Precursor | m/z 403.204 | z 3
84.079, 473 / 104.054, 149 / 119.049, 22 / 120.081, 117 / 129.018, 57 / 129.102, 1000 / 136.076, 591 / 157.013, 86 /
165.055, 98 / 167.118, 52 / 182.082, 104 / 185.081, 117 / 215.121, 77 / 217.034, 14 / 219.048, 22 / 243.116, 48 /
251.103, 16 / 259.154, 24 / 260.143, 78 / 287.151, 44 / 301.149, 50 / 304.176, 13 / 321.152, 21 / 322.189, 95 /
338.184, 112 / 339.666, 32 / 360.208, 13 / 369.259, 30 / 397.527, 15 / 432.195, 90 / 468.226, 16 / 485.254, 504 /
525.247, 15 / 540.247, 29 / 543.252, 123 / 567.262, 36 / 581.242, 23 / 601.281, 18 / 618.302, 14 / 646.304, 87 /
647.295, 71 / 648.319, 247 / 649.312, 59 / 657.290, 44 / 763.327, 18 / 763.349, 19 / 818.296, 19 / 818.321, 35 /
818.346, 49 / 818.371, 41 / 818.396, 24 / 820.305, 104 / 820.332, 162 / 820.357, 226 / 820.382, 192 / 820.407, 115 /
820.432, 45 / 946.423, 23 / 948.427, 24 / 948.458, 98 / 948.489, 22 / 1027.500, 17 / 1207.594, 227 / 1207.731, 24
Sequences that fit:
1. KMKGDYFRY: 0.99
Chemical formula: C56H82N14O14S | Bond coverage: 8 of 8 | Order taken from the database: none
Marked peaks: 136.076 = immonium Y, 485.254 = y3, 648.319 = y4, 1207.594 = parent, 820.357 = y6, 104.054 = immonium M, 543.252 = b5-NH3, 120.081 = immonium F, 338.184 = y2, 182.082 = y1, 948.458 = y7, 432.195 = int(MKGD), 260.143 = b2, 301.149 = int(KGD), 243.116 = b2-NH3, 540.247 = y8++, 321.152 = y2-NH3, 763.349 = y5, 468.226 = y3-NH3, 397.527 = parent-NH3+++

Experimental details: The origin of the sample is Homo sapiens. Experimental condition: extract: MHC class I immunoprecipitated peptides. Digestion: none; peptides measured without protease treatment. Mass spectrometer: orbitrap.